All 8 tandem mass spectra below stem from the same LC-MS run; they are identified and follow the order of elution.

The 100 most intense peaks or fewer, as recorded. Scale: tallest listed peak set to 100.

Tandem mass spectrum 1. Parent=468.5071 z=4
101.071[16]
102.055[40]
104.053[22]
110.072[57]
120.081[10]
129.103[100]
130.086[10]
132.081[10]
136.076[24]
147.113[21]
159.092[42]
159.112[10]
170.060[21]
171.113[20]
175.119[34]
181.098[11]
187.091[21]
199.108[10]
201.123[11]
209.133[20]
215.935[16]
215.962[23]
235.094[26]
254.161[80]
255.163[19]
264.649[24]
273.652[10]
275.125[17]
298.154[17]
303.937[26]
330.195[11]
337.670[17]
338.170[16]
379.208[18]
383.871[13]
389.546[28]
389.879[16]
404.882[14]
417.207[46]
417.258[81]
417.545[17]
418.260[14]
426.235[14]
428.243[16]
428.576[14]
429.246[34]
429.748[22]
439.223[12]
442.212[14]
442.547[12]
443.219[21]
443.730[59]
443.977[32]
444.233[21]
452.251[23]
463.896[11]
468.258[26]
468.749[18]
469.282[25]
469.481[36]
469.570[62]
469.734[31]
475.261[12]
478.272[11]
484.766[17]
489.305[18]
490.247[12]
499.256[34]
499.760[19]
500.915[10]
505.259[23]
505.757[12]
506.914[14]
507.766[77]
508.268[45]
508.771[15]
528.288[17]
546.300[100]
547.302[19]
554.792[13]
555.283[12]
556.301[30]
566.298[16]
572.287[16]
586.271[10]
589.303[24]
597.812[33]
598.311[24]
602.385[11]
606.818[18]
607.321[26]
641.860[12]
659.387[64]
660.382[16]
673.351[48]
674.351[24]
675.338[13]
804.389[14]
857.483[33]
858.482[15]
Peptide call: WKHHPSIQPTLEGGKR (prob. 99%)
Chemical formula: C84H131N27O22
Monoisotopic mass: 1869.9962 Da
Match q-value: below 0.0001
Residues the ladder does not order: W1-H4, P5-I7, G13-K15
Annotation: {"101.071": "Imm-Q", "102.055": "Imm-E", "110.072": "Imm-H", "159.092": "Imm-W", "171.113": "internal PT-CO", "175.119": "y1", "181.098": "internal PT-H2O", "199.108": "internal PT", "201.123": "internal SI", "209.133": "y4^2", "264.649": "y5-H2O^2", "273.652": "y5^2", "275.125": "internal HH", "298.154": "b2-NH3", "330.195": "y6^2", "404.882": "b10^3", "417.258": "y4", "418.260": "y4 M+1", "426.235": "internal PSIQ", "428.243": "y12^3", "428.576": "y12^3 M+1", "429.246": "y8^2", "429.748": "y8^2 M+1", "443.730": "b7^2", "444.233": "b7^2 M+1", "484.766": "y9-NH3^2", "499.256": "b8-NH3^2", "499.760": "b8-NH3^2 M+1", "507.766": "b8^2", "508.268": "b8^2 M+1", "508.771": "b8^2 M+2", "528.288": "y5-H2O", "546.300": "y5", "547.302": "y5 M+1", "556.301": "b9^2", "566.298": "b15^3", "589.303": "b4", "597.812": "b10-H2O^2", "598.311": "b10-H2O^2 M+1", "606.818": "b10^2", "607.321": "b10^2 M+1", "641.860": "y12^2", "659.387": "y6", "857.483": "y8", "858.482": "y8 M+1"}

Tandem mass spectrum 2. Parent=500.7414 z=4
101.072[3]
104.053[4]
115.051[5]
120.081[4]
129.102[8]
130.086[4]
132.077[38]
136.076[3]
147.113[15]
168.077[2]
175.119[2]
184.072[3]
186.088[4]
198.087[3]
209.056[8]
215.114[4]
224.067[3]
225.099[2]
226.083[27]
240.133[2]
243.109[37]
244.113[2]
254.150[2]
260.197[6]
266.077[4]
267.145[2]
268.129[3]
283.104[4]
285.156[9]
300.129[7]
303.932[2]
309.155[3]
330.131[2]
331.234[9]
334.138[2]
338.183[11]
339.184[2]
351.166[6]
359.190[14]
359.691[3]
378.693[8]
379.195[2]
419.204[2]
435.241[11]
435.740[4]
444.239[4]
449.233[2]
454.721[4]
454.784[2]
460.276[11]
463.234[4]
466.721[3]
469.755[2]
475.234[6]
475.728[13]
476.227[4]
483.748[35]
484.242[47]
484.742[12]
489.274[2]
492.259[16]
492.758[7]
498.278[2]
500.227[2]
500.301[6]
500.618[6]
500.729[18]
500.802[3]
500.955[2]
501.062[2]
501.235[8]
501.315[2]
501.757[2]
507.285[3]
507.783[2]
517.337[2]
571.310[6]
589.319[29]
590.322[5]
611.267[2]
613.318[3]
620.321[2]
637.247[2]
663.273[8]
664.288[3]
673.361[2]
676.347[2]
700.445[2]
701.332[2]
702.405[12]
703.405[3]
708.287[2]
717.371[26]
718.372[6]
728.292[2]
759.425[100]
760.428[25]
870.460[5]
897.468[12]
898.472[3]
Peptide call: KGRPMVISSGMQSMDTM[+15.9949]K (prob. 85%)
Chemical formula: C80H142N24O27S4
Monoisotopic mass: 1998.9359 Da
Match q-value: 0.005
Residues the ladder does not order: K1-G10, M11-Q12, S13-M17
Annotation: {"101.072": "Imm-Q", "104.053": "Imm-M", "129.102": "y1-H2O", "130.086": "y1-NH3", "147.113": "y1", "484.742": "p-CH4SO^4", "498.278": "b10-H2O^2", "507.285": "b10^2", "507.783": "b10^2 M+1", "728.292": "y6"}
Looks chimeric with: NQGIEEALK/2 at m/z 501.27, with b2 243.109, y2 260.197, b3 300.129, y3 331.234, y4 460.276, y5 589.319, y6 702.405, y7 759.425

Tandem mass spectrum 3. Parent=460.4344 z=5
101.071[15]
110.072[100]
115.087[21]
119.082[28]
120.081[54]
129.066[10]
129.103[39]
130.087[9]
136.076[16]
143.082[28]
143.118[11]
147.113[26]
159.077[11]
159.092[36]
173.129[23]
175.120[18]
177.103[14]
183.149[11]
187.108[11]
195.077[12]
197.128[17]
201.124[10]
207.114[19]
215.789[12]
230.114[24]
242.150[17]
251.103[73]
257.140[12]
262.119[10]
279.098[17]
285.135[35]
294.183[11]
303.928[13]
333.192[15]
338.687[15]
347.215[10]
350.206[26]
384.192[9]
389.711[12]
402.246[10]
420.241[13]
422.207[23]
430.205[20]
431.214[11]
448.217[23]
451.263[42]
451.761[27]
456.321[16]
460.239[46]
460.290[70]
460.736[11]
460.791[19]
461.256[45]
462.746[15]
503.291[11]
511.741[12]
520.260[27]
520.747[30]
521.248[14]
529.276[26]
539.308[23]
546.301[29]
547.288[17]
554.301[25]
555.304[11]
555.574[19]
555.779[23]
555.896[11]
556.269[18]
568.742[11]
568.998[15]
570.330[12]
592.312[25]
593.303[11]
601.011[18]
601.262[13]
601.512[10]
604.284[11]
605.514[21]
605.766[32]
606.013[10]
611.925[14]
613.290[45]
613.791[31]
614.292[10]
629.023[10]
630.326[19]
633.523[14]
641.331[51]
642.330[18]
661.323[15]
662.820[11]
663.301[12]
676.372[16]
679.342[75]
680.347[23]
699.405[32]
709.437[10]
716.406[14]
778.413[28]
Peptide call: SFRQPGTSLVDADTFHHQVR (prob. 99%)
Chemical formula: C100H152N32O31
Monoisotopic mass: 2297.1301 Da
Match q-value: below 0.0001
Residues the ladder does not order: S1-S8, T14-F15, Q18-V19
Annotation: {"101.071": "Imm-Q", "110.072": "Imm-H", "120.081": "Imm-F", "175.120": "y1", "207.114": "a2", "338.687": "y5^2", "384.192": "internal QPGT", "402.246": "y3", "422.207": "b8-H2O^2", "431.214": "b8^2", "462.746": "y7^2", "511.741": "y8-NH3^2", "520.260": "y8^2", "539.308": "y4", "555.779": "y9^2", "604.284": "y10-H2O^2", "613.290": "y10^2", "613.791": "y10^2 M+1", "614.292": "y10^2 M+2", "630.326": "b12^2", "662.820": "y11^2", "676.372": "y5"}

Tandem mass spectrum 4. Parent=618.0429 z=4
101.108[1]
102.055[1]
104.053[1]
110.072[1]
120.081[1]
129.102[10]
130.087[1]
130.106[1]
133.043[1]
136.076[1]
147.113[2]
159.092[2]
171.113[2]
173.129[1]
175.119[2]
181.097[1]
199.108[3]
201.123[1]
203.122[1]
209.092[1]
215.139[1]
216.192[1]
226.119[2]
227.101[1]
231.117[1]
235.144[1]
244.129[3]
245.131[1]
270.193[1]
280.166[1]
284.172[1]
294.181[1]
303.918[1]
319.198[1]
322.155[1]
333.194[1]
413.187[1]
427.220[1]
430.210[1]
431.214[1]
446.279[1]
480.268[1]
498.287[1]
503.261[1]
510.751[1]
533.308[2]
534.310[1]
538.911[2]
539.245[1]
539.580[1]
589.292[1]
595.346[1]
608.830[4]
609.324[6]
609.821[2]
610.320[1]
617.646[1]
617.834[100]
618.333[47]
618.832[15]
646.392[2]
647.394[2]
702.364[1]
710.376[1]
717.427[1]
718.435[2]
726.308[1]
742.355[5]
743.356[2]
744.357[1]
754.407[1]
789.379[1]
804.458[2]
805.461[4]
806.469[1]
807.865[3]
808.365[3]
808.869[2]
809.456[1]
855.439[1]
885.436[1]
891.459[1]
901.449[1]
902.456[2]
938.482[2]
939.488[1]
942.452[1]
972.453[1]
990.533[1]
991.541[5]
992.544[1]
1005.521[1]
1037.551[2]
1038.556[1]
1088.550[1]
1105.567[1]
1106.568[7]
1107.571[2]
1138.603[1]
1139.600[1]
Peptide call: RIPMEDIPEDEDKC[+57.0215]SAWLHK (prob. 90%)
Chemical formula: C106H165N29O35S2
Monoisotopic mass: 2468.1464 Da
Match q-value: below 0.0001
Residues the ladder does not order: R1-I2, P3-M4, E5-D6, P8-L18
Annotation: {"101.108": "Imm-K", "102.055": "Imm-E", "104.053": "Imm-M", "110.072": "Imm-H", "129.102": "y1-H2O", "130.087": "y1-NH3", "130.106": "y1-H2O M+1", "133.043": "Imm-C(cam)", "147.113": "y1", "159.092": "Imm-W", "175.119": "b3-H2O^2", "270.193": "b2", "284.172": "y2", "498.287": "b4", "538.911": "y13^3", "539.245": "y13^3 M+1", "539.580": "y13^3 M+2", "742.355": "b6", "743.356": "b6 M+1", "744.357": "b6 M+2", "807.865": "y13^2", "808.365": "y13^2 M+1", "808.869": "y13^2 M+2", "855.439": "b7"}
Looks chimeric with: KDWSALSSLAR/2 at m/z 617.33, with b2 244.129, b3 430.210, y5 533.308, y6 646.392, y7 717.427, y8 804.458, y9 990.533, y10 1105.567

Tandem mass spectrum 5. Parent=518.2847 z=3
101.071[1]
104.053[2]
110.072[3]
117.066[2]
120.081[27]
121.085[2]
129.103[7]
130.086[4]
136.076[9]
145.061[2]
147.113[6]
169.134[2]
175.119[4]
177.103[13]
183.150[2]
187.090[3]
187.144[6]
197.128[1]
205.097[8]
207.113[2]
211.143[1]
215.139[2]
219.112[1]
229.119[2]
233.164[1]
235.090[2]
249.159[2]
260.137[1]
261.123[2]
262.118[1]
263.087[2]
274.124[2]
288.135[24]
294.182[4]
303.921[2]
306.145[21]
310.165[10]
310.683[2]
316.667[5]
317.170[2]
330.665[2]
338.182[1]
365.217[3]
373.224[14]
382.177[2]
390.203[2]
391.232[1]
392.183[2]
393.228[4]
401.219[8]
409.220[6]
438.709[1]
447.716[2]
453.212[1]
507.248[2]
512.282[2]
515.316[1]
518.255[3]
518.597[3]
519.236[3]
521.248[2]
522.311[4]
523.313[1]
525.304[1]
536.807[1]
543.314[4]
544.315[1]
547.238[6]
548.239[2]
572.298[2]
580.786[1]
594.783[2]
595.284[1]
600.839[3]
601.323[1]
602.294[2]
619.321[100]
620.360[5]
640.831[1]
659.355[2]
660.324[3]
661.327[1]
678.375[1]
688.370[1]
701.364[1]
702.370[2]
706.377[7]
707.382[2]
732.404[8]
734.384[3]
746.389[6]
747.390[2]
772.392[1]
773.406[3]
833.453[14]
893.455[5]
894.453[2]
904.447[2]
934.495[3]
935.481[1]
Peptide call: KLDSVYLDPLAYR (prob. 90%)
Chemical formula: C72H113N17O21
Monoisotopic mass: 1551.8297 Da
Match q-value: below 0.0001
Residues the ladder does not order: K1-V5, P9-L10
Annotation: {"136.076": "Imm-Y", "175.119": "y1", "338.182": "y2", "409.220": "y3", "512.282": "p-H2O^3", "515.316": "a5", "525.304": "b5-H2O", "543.314": "b5", "544.315": "b5 M+1", "688.370": "b6-H2O", "706.377": "b6", "707.382": "b6 M+1", "734.384": "y6", "934.495": "b8"}
Looks chimeric with: SGQHHIFSFFAFK/3 at m/z 518.26, with b2 145.061, y1 147.113, y2 294.182, y3 365.217, b5 547.238, y5 659.355, b6 660.324, y6 746.389, y7 893.455

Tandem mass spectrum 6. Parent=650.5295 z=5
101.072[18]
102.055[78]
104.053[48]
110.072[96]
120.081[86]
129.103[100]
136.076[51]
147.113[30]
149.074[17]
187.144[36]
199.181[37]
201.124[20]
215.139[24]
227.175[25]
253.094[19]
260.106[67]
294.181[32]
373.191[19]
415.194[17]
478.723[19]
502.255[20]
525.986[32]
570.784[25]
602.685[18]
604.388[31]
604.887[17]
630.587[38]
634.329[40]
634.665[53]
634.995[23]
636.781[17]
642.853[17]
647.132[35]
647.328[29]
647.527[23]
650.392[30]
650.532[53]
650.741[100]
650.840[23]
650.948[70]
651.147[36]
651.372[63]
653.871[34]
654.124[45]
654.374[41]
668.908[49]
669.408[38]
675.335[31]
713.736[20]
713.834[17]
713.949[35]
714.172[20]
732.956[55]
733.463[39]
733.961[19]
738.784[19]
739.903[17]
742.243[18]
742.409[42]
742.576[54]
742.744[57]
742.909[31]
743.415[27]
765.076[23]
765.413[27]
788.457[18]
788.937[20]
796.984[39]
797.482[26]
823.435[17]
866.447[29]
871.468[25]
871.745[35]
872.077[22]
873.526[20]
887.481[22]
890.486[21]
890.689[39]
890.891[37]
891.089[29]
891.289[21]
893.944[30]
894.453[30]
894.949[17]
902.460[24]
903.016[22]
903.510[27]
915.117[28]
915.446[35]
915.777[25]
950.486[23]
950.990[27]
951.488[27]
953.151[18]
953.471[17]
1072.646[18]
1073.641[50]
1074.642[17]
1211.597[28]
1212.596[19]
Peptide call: DHDRFWVLAAHPNLNLFAAGHDGGMIVFK (prob. 99%)
Chemical formula: C150H218N42O38S
Monoisotopic mass: 3247.6138 Da
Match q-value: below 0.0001
Residues the ladder does not order: D1-H2, D3-V7, L8-A9, N13-N15, F17-G20, D22-M25, I26-V27
Annotation: {"104.053": "Imm-M", "110.072": "Imm-H", "120.081": "Imm-F", "129.103": "y1-H2O", "147.113": "y1", "253.094": "b2", "294.181": "y2", "478.723": "b7^2", "502.255": "y9^2", "570.784": "b9^2", "634.329": "y18^3", "634.665": "y18^3 M+1", "634.995": "y18^3 M+2", "647.132": "p-NH3^5", "647.328": "p-NH3^5 M+1", "647.527": "p-NH3^5 M+2", "650.532": "p^5", "675.335": "y13^2", "765.076": "y22^3", "765.413": "y22^3 M+1", "866.447": "y8", "893.944": "b15^2", "894.453": "b15^2 M+1", "894.949": "b15^2 M+2", "902.460": "y17^2", "915.117": "b25^3", "915.446": "b25^3 M+1", "915.777": "b25^3 M+2", "950.486": "b16^2", "950.990": "b16^2 M+1", "951.488": "b16^2 M+2", "1211.597": "b10", "1212.596": "b10 M+1"}

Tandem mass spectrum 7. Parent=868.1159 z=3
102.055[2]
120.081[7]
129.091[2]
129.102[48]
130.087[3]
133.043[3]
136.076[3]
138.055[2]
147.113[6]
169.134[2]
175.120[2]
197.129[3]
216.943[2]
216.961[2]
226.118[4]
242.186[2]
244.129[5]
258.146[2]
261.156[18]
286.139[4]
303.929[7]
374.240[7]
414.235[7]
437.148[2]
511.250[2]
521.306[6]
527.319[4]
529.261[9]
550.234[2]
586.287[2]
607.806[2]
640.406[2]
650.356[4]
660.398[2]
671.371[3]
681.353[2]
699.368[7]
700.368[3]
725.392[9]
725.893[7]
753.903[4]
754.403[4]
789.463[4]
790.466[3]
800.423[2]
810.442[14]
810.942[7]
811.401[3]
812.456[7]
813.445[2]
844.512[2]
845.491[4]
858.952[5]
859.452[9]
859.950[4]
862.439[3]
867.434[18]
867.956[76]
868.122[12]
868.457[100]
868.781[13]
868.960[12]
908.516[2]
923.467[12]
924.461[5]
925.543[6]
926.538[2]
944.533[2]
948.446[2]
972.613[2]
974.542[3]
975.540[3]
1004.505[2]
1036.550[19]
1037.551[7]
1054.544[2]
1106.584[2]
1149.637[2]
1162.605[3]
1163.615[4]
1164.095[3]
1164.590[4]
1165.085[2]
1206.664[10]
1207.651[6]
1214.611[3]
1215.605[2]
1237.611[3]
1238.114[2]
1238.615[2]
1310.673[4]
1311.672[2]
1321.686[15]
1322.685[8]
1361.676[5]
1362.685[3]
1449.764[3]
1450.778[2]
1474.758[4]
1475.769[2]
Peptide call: KFGYVDFESAEDLEKALELTGLK (prob. 90%)
Chemical formula: C119H184N26O39
Monoisotopic mass: 2601.3214 Da
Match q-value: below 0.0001
Residues the ladder does not order: G3-V5, D6-E14, A16-L17, E18-L22
Annotation: {"102.055": "Imm-E", "120.081": "Imm-F", "129.102": "y1-H2O", "130.087": "y1-NH3", "136.076": "Imm-Y", "147.113": "y1", "242.186": "y2-H2O", "660.398": "y6", "800.423": "y15-NH3^2", "844.512": "y8", "862.439": "p-NH3^3", "868.122": "p^3", "972.613": "y9", "1004.505": "y18^2", "1164.095": "y21^2", "1164.590": "y21^2 M+1", "1165.085": "y21^2 M+2", "1237.611": "y22^2", "1238.114": "y22^2 M+1", "1238.615": "y22^2 M+2"}

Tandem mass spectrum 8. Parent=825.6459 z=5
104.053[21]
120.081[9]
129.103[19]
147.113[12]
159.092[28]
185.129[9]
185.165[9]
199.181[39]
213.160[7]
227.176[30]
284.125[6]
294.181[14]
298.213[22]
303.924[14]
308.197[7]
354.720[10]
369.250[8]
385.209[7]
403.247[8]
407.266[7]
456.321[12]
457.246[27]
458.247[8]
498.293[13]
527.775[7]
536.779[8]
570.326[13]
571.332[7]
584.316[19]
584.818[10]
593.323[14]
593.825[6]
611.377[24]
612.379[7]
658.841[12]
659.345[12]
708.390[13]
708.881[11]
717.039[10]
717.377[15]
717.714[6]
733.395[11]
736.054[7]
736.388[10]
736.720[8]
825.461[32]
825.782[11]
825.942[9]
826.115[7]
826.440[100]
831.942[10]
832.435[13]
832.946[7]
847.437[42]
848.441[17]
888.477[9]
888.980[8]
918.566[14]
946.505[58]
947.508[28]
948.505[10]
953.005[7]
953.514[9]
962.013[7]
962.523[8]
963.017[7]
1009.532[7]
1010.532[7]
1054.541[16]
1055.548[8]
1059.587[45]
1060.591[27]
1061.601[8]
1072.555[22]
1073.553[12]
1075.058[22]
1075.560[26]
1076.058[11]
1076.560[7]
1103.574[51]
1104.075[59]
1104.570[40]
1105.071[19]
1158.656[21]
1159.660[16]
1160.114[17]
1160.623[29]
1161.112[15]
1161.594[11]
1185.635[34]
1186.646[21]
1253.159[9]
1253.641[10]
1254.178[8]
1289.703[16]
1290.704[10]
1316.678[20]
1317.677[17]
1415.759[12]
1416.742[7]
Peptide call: IIALAEPPIVGSTTQQWLGPEFLTMFFFHHMKPLVK (prob. 90%)
Chemical formula: C198H299N45O47S2
Monoisotopic mass: 4123.1831 Da
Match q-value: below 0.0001
Residues the ladder does not order: L4-E6, P7-I9, V10-Q16, P20-E21, T24-K32, P33-V35
Annotation: {"104.053": "Imm-M", "120.081": "Imm-F", "129.103": "y1-H2O", "147.113": "y1", "159.092": "Imm-W", "199.181": "a2", "227.176": "b2", "284.125": "internal GPE", "298.213": "b3", "308.197": "internal PPI", "369.250": "internal IALA", "385.209": "internal ALAE", "407.266": "internal PPIV", "456.321": "y4", "611.377": "b6", "612.379": "b6 M+1", "717.039": "y17^3", "717.377": "y17^3 M+1", "717.714": "y17^3 M+2", "736.054": "y18^3", "736.388": "y18^3 M+1", "736.720": "y18^3 M+2", "831.942": "y13^2", "888.477": "y14^2", "888.980": "y14^2 M+1", "918.566": "b9", "953.005": "y15-H2O^2", "953.514": "y15-H2O^2 M+1", "962.013": "y15^2", "962.523": "y15^2 M+1", "963.017": "y15^2 M+2", "1075.058": "y17^2", "1075.560": "y17^2 M+1", "1076.058": "y17^2 M+2", "1076.560": "y17^2 M+3", "1103.574": "y18^2", "1104.075": "y18^2 M+1", "1104.570": "y18^2 M+2", "1105.071": "y18^2 M+3", "1160.114": "y19^2", "1160.623": "y19^2 M+1", "1253.159": "y20^2"}

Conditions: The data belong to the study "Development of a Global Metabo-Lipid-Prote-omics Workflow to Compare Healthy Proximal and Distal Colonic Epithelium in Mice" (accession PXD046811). Species sampled: Mus musculus. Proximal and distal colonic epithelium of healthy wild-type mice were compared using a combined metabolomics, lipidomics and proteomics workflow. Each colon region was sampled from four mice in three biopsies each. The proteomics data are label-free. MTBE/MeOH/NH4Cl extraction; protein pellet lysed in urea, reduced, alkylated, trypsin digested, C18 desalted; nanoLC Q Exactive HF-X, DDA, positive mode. Cleavage enzyme: trypsin. Instrument = Q Exactive HF-X; fragmentation = HCD.